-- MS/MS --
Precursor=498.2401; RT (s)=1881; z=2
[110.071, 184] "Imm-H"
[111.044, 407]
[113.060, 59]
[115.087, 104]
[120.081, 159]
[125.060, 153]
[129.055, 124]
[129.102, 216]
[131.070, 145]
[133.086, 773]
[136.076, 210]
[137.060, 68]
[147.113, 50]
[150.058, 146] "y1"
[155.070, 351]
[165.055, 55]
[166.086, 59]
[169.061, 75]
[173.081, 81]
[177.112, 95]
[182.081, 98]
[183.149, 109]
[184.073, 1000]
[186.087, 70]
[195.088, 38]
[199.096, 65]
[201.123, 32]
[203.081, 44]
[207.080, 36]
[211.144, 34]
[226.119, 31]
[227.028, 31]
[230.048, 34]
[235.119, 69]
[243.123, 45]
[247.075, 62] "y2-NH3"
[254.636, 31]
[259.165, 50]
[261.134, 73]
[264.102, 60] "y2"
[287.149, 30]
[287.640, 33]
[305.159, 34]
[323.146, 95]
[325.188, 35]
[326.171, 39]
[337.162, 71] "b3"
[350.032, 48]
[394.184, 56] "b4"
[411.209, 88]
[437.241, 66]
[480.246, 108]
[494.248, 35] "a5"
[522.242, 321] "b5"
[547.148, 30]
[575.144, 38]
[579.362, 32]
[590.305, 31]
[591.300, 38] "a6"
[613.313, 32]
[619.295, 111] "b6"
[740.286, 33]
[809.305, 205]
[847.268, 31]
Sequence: AQHGQPLNM (90%)
Theoretical neutral mass: 994.4654 Da
Intensity explained: 15%
Bonds covered: 6 of 8
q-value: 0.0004
Source protein: Histone acetyltransferase p300 (EP300, Q09472)
Species: Homo sapiens
Precursor neutral mass: 994.466 Da
Order not fixed by the main ion series: A1-H3

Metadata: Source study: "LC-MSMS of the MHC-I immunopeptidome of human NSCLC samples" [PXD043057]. The sample was taken from Homo sapiens. Recorded for this sample: material: lung tumor tissue; clinical group: non-small cell lung carcinoma; extract: MHC class I immunoprecipitation (W6/32), eluted peptides. Enzyme: none (no digestion step). Analysis was carried out on orbitrap.